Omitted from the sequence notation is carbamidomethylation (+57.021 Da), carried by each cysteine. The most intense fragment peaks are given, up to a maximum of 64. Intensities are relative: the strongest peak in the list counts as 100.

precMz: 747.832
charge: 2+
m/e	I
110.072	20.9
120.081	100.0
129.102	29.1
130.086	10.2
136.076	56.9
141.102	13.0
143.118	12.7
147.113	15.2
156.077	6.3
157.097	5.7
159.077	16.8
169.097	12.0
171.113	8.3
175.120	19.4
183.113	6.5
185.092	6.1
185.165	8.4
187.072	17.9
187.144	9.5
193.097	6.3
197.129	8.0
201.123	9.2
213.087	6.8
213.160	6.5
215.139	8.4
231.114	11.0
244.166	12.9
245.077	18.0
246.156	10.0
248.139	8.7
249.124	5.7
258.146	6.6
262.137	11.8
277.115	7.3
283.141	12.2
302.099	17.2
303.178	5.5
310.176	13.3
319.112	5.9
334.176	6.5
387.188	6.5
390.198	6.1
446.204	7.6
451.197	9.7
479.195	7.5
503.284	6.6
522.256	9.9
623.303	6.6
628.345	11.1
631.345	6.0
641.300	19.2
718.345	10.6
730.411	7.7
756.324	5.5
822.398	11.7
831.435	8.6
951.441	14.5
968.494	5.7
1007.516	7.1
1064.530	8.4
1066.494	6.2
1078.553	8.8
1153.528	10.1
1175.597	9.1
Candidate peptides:
1) DADELESW[Dioxidation]IQEK, probable
Modifications: dioxidation on W8
Chemical formula: C63H95N15O27
Calculated mass: 1493.6522 Da
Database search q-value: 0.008
Observed mass: 1493.649 Da
Residues whose order the peaks leave open: D1-A2, S7-E11
Ions assigned:
y1-H2O+: 129.102
y1-NH3+: 130.086
y1+: 147.113
a2+: 159.077
b2+: 187.072
y2-H2O+: 258.146
b3+: 302.099
y3-NH3+: 387.188
y5-NH3+: 718.345
y6+: 822.398
y7+: 951.441
y8+: 1064.530

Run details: Species listed for the study: Spodoptera frugiperda and Trichoplusia ni. Sample conditions: strain: Sf21; material: cells; extract: tryptic peptides, high pH reversed-phase prefractionated; method: MaxQuant Andromeda peak list, HCD FTMS. The peptides result from digestion with trypsin. Where isotope peaks gave a fragment's charge, it was converted to its singly charged m/z.